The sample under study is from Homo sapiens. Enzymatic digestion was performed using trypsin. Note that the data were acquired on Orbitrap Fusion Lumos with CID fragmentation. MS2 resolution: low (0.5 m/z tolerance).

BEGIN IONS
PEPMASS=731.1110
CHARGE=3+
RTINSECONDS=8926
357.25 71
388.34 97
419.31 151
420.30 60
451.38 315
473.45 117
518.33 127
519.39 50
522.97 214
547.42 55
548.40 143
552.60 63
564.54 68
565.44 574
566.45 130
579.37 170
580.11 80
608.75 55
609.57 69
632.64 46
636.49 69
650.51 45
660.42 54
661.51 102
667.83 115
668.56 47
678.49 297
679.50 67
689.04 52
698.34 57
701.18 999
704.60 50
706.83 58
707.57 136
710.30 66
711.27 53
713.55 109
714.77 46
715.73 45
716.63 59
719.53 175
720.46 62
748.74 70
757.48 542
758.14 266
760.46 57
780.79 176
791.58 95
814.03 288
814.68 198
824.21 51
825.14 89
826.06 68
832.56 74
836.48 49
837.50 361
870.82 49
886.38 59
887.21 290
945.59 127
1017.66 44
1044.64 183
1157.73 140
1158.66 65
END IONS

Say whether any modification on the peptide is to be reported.
Yes: a TMTpro tag on the N-terminus and a TMTpro tag on K14.

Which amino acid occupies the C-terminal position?
K = lysine.

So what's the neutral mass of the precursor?
In daltons, 2190.311, from (m/z − 1.00728) × 3.

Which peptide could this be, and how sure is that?
(+304.21)-IGDEIIVINELLNK(+304.21) (near certain)

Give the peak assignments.
451.38 y1; 473.45 b6^2+; 522.97 b7^2+; 547.42 y2-18; 548.40 y2-17; 565.44 y2; 566.45 y2 iso1; 579.37 b8^2+; 636.49 b9^2+; 661.51 y3-17; 678.49 y3; 679.50 y3 iso1; 701.18 b10^2+; 719.53 b4; 720.46 b4 iso1; 757.48 b11^2+; 791.58 y4; 814.03 b12^2+; 832.56 b5; 945.59 b6; 1017.66 y6-17; 1044.64 b7; 1157.73 b8; 1158.66 b8 iso1

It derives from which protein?
SKA complex subunit 1 (SKA1, Q96BD8), residues 42 to 55.

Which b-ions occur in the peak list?
b4, b5, b6, b7, b8, b9, b10, b11 and b12.

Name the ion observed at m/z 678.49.
You are looking at y3 at m/z 678.49, which corresponds to the last 3 residues (LNK), charge 1+.